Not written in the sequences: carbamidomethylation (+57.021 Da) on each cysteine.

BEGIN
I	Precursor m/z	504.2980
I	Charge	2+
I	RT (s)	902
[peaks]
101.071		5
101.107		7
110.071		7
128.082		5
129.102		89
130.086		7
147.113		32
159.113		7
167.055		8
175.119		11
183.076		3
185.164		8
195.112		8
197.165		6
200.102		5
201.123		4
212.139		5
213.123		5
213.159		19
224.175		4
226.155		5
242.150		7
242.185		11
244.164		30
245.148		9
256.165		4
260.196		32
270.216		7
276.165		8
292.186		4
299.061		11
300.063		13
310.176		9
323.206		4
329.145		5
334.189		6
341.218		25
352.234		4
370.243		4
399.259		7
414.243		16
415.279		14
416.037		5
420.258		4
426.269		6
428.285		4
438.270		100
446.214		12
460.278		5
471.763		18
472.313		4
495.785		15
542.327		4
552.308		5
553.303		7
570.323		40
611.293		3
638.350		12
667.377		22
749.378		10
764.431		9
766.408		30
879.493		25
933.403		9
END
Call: KLQAEPPPK (confidence 0.99)
Modifications: none; Molecular formula: C46H78N12O13; Share of listed intensity explained: 65%; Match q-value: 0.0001; Precursor neutral mass: 1006.581 Da; Residues the ladder does not order: A4-E5
Peaks accounted for: {"imm(Q)": 101.071, "a1": 101.107, "y1-H2O": 129.102, "y1-NH3": 130.086, "y1": 147.113, "int PP": 195.112, "int QA": 200.102, "b4-H2O^2": 212.139, "b2-H2O": 224.175, "y2-H2O": 226.155, "int LQ": 242.150, "b2": 242.185, "y2": 244.164, "y3-H2O": 323.206, "int QAE": 329.145, "b6^2": 334.189, "y3": 341.218, "b3-H2O": 352.234, "b3": 370.243, "y4-H2O": 420.258, "y4": 438.270, "parent-NH3^2": 495.785, "a5": 542.327, "b5-H2O": 552.308, "b5": 570.323, "y6": 638.350, "b6": 667.377, "y7-NH3": 749.378, "b7": 764.431, "y7": 766.408, "y8": 879.493}

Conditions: Sample from Marchantia polymorpha. Sample conditions: run type: fraction series; material: thallus with rhizoids; pooled conditions: Tak-1, Tak-2, Mpfer-1, Mpmri-1; extract: strong cation exchange fractionation; fraction: SCX fraction 7. The protease used was trypsin. Note that the data were acquired on Q Exactive Plus with HCD fragmentation.